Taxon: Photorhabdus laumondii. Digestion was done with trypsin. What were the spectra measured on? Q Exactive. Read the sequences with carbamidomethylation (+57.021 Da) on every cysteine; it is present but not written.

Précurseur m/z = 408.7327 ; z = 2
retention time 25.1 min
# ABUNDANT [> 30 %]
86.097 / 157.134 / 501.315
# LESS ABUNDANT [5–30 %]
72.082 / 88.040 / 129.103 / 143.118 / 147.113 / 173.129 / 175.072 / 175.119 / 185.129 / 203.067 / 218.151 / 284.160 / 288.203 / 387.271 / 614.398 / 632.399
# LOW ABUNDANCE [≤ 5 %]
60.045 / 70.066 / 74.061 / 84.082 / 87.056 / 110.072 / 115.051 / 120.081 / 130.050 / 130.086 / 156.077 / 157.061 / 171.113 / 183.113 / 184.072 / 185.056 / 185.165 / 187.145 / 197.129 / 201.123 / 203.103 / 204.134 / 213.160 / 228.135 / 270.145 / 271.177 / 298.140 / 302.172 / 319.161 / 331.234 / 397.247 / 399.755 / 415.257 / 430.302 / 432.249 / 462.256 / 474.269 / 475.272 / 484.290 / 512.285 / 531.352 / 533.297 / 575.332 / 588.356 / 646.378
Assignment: DSLNVIR
Match confidence: 0.99
PTMs: none
Calculated monoisotopic mass: 815.4501 Da
Precursor error: +0.9 ppm
Matched intensity: 55%
Protein match: Acyl-[acyl-carrier-protein]--UDP-N-acetylglucosamine O-acyltransferase (lpxA, Q7N8N5)
Neutral mass: 815.451 Da
Order not shown by the fragments: D1-S2
Matched peaks: 86.097: imm(L/I), 501.315: y4, 175.072: a2, 72.082: imm(V), 614.398: y5, 175.119: y1, 387.271: y3, 88.040: a1, 203.067: b2, 288.203: y2, 173.129: SL-CO internal, 484.290: y4-NH3, 228.135: LN internal, 298.140: b3-H2O, 201.123: SL internal, 271.177: y2-NH3, 60.045: imm(S), 185.056: b2-H2O, 183.113: SL-H2O internal, 185.165: VI-CO internal, 213.160: VI internal, 87.056: imm(N)
Likely interfering peptide: AVITLDGK (2+, m/z 408.74): 147.113: y1, 171.113: b2, 204.134: y2, 319.161: y3, 432.249: y4, 533.297: y5, 646.378: y6